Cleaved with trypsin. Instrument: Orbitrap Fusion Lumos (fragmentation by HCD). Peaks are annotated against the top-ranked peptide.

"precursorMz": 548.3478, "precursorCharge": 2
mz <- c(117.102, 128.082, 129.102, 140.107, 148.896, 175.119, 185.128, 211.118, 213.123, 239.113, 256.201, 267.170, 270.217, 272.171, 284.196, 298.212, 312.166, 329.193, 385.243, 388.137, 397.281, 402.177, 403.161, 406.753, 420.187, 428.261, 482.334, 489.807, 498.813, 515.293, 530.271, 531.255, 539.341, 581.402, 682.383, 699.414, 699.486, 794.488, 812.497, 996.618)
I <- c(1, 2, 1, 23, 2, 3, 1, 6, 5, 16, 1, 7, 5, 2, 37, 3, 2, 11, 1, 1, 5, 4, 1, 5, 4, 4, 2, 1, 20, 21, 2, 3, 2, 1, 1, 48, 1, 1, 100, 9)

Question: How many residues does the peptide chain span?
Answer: Length: 9 residues.

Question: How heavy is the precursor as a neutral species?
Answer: 1094.681 Da, found by subtracting 1.00728 from the m/z and multiplying the difference by 2.

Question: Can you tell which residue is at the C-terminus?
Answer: R = arginine.

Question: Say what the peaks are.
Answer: 175.119 [y_1] | 256.201 [a_2] | 267.170 [b_2-NH3] | 270.217 [int K[Propionyl]I-CO] | 272.171 [y_2] | 284.196 [b_2] | 298.212 [int K[Propionyl]I] | 312.166 [y_3-NH3] | 329.193 [y_3] | 385.243 [int IK[Propionyl]S] | 397.281 [b_3] | 406.753 [y_7 2+] | 428.261 [y_4] | 482.334 [int K[Propionyl]IK[Propionyl]] | 489.807 [y_8-H2O 2+] | 498.813 [y_8 2+] | 515.293 [y_5] | 539.341 [precursor-H2O 2+] | 581.402 [b_4] | 682.383 [y_6-NH3] | 699.414 [y_6] | 794.488 [y_7-H2O] | 812.497 [y_7] | 996.618 [y_8]

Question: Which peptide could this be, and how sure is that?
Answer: VK[Propionyl]IK[Propionyl]SVGPR (confidence 0.90)